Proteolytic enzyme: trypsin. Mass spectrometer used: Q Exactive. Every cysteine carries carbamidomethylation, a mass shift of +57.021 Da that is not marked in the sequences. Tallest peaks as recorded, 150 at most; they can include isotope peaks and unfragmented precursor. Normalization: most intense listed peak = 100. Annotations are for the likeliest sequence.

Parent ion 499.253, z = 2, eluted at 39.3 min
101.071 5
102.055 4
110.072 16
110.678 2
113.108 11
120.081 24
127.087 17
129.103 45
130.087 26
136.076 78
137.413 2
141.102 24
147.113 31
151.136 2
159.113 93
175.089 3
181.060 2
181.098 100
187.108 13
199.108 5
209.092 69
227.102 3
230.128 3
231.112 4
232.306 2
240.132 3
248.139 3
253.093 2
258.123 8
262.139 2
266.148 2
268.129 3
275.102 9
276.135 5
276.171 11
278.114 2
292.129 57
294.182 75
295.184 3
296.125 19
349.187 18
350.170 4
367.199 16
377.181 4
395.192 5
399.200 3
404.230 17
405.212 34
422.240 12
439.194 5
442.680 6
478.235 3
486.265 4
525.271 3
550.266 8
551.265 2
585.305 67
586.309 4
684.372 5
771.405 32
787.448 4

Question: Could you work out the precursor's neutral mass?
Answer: Evaluating 2 × (m/z − 1.00728) gives 996.491 Da.

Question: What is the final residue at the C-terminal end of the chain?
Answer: Lysine (K).

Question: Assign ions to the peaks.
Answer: imm(Q) (101.071) | a1 (102.055) | imm(F) (120.081) | y1-H2O (129.103) | y1-NH3 (130.087) | imm(Y) (136.076) | y1 (147.113) | internal SV-CO (159.113) | internal SV (187.108) | a2 (199.108) | b2-H2O (209.092) | b2 (227.102) | internal QF-CO (248.139) | internal QF (276.135) | y2-H2O (276.171) | internal YQ (292.129) | y2 (294.182) | y2+i (295.184) | b3-H2O (296.125) | internal SVY (350.170) | b4-H2O (395.192) | y3-H2O (404.230) | y3-NH3 (405.212) | y3 (422.240) | y4 (585.305) | y4+i (586.309) | y5 (684.372) | y6 (771.405)

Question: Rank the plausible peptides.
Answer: EPSVYQFK, probability 0.99

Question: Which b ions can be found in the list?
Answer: b2.

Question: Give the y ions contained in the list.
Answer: y1, y2, y3, y4, y5 and y6.

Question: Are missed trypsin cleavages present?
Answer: It has none.

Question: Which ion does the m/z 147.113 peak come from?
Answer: m/z 147.113 is due to y1, that is, the last residue (K), charge 1+.